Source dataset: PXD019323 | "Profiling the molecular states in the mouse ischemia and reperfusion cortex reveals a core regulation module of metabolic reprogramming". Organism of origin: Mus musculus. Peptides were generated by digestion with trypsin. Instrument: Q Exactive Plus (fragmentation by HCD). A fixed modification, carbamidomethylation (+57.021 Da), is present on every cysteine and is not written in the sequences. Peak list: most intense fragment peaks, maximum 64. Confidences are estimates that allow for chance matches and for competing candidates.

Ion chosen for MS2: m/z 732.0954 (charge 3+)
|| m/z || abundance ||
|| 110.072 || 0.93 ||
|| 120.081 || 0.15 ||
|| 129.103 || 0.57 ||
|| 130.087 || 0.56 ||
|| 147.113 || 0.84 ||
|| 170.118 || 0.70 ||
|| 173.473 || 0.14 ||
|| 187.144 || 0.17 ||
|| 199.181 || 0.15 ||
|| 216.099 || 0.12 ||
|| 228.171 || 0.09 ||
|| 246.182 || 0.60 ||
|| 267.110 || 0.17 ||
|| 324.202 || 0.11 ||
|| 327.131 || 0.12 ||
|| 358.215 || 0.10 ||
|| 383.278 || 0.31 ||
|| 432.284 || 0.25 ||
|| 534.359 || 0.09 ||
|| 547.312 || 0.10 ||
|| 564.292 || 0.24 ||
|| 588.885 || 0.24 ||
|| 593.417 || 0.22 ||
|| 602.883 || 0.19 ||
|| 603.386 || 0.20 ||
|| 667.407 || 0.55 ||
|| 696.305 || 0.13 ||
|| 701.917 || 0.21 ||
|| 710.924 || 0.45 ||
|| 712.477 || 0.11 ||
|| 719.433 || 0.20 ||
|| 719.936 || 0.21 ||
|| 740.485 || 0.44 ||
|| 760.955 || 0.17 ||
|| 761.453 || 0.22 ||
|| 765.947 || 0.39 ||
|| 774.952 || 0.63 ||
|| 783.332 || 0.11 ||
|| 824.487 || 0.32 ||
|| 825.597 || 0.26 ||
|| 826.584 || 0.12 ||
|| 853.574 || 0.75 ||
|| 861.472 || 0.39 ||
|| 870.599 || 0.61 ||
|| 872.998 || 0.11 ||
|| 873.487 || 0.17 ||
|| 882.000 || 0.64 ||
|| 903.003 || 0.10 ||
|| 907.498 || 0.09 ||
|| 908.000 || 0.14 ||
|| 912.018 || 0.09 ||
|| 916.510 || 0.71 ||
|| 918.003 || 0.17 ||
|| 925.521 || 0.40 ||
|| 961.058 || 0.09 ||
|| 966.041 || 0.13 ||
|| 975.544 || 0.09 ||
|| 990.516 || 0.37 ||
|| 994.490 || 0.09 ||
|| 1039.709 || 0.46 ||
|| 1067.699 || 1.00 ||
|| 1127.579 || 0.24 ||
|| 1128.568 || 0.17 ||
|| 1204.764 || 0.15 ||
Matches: {"IIRPIFLK(hib)HESQVDSVVK": "90%"}
PTMs: hydroxyisobutyrylation on K8
Chemical formula: C101H168N26O28
Matched intensity: 76%
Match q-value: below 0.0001
Protein match: Receptor expression-enhancing protein (Reep5, G3X8R0)
Taxon: Mus musculus
Neutral mass: 2193.264 Da
Order not shown by the fragments: I1-R3, P4-I5
Ions assigned:
y1 147.113
y2 246.182
y4 432.284
y5 547.312
y8 861.472
y9 990.516
y10 1127.579
y10(2+) 564.292
b3 383.278
b5 593.417
b6 740.485
b7 853.574
b8 1067.699
b8(2+) 534.359
b9 1204.764
b9(2+) 602.883
b10(2+) 667.407
b11(2+) 710.924
b12(2+) 774.952
b13(2+) 824.487
b14(2+) 882.000
b15(2+) 925.521
y1-18 129.103
y1-17 130.087
y2-18 228.171
y16-18(2+) 975.544
b11-18(2+) 701.917
b12-18(2+) 765.947
b14-18(2+) 872.998
b14-17(2+) 873.487
b15-18(2+) 916.510
b16-18(2+) 966.041
a2 199.181
a8 1039.709
internal SQ 216.099
internal HE 267.110
internal PIF 358.215
immonium H 110.072
immonium F 120.081
b9(2+) M+1 603.386